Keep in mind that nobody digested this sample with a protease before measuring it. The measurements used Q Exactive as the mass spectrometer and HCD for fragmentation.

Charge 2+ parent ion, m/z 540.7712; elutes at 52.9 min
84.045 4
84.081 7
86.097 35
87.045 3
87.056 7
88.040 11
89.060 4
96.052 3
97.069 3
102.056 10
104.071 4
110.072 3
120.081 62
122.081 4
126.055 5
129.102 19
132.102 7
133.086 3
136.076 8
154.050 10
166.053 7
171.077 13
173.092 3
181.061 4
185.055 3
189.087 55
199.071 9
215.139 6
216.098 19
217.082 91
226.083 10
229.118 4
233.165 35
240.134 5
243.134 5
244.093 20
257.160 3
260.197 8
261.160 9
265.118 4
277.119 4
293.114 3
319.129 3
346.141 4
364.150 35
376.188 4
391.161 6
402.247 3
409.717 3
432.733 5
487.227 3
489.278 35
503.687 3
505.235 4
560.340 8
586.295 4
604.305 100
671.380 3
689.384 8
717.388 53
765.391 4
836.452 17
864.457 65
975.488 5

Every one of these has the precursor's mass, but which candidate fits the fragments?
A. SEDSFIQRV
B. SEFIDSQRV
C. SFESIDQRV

The answer is B. Series b and y, matched ions: 4 for A, 8 for B and 3 for C.

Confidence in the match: confident, 99%
Explained peaks:
* 84.045 = E-18 immonium
* 86.097 = L/I immonium
* 88.040 = D immonium
* 102.056 = E immonium
* 120.081 = F immonium
* 189.087 = a2
* 199.071 = b2-18
* 216.098 = internal-SQ
* 217.082 = b2
* 229.118 = internal-ID
* 233.165 = internal-FI-28
* 257.160 = y2-17
* 261.160 = internal-FI
* 277.119 = internal-EF
* 346.141 = b3-18
* 364.150 = b3
* 376.188 = internal-FID
* 402.247 = y3
* 432.733 = y7^2
* 487.227 = internal-DSQR
* 489.278 = y4
* 586.295 = y5-18
* 604.305 = y5
* 717.388 = y6
* 864.457 = y7
* 975.488 = y8-18
Further peaks fit a co-eluting peptide: NEFEATQKL, 2+, precursor 540.27. Ions: y1 132.102, b2 244.093, y2 260.197, b3 391.161, y5 560.340, y6 689.384, y7 836.452